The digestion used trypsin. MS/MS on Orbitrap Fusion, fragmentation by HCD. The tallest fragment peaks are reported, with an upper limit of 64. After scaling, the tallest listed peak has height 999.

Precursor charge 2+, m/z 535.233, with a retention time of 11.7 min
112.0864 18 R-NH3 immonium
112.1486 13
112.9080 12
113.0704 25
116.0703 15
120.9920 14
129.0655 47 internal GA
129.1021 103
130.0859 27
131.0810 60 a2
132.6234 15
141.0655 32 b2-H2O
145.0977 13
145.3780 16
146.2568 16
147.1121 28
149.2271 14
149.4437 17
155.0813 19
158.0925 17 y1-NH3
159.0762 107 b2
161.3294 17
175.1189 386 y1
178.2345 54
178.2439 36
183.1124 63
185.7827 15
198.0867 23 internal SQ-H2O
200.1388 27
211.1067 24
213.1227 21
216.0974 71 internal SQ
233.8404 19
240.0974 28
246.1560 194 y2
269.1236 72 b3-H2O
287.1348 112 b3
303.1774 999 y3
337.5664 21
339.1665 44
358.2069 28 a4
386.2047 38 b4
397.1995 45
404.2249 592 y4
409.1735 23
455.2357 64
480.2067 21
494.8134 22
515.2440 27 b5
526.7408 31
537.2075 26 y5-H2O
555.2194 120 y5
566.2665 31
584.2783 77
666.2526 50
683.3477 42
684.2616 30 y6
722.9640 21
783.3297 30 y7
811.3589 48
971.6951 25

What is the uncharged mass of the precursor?
The m/z less the proton mass (1.00728), all multiplied by 2, is 1068.451 Da.

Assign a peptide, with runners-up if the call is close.
ASQVEC[Trioxidation]TGAR
How sure: 90%

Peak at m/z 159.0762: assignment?
The peak at m/z 159.0762 is the ion b2, which here means the first 2 residues (AS), charge 1+.

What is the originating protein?
Leucine-rich repeat-containing protein 15 (LRRC15, Q8TF66), residues 34 to 43.

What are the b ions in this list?
b2, b3, b4 and b5.